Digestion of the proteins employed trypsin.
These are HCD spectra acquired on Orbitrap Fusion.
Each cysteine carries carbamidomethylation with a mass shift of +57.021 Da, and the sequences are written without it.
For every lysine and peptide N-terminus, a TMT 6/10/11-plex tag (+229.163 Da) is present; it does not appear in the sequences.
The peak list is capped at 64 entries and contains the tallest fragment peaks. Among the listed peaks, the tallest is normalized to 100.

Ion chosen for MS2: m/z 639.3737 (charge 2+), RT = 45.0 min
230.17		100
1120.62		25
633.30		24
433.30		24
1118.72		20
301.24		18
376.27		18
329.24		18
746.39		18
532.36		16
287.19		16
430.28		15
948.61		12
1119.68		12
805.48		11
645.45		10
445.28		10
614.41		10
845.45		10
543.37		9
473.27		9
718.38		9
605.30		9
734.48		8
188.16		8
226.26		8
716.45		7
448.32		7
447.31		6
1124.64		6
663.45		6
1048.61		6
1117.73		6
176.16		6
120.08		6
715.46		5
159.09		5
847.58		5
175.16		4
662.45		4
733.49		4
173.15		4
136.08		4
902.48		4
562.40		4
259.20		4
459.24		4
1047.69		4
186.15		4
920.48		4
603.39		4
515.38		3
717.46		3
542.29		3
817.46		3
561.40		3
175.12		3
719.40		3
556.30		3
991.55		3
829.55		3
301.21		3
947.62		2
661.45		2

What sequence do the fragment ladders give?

The precursor is at m/z 639.3737, its charge is 2+, and its neutral mass is 1276.733 Da.

Reading the y ions from the C-terminus, with water plus a proton (19.018) as the start:
y1 376.27: +357.25 = K(+229.16)
y2 433.30: +57.03 = G
y3 532.36: +99.06 = V
y4 645.45: +113.09 = L/I
y5 805.48: +160.03 = C(+57.02)
y6 991.55: +186.07 = W
End of the y ladder to MH+: 286.19 = G with the terminal +229.16

From a start of one proton (1.007), the b ions read from the N-terminal end:
b1 287.19: +286.18 = G with the terminal +229.16
b2 473.27: +186.08 = W
b3 633.30: +160.03 = C(+57.02)
b4 746.39: +113.09 = L/I
b5 845.45: +99.06 = V
b6 902.48: +57.03 = G
(MH+ - H2O) less the final b ion: 357.25 = K(+229.16)

With a calculated mass of 1276.737 Da, GWCIVGK is the matched peptide. These steps cannot tell L from I.

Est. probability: 0.99
Fragment assignments: imm W at 159.09; whole tag at 230.17; a1 at 259.20; b1 at 287.19; y1 at 376.27; y2 at 433.30; a2 at 445.28; b2 at 473.27; y3 at 532.36; a3 at 605.30; b3 at 633.30; y4 at 645.45; b4 at 746.39; y5 at 805.48; b5 at 845.45; b6 at 902.48; y6 at 991.55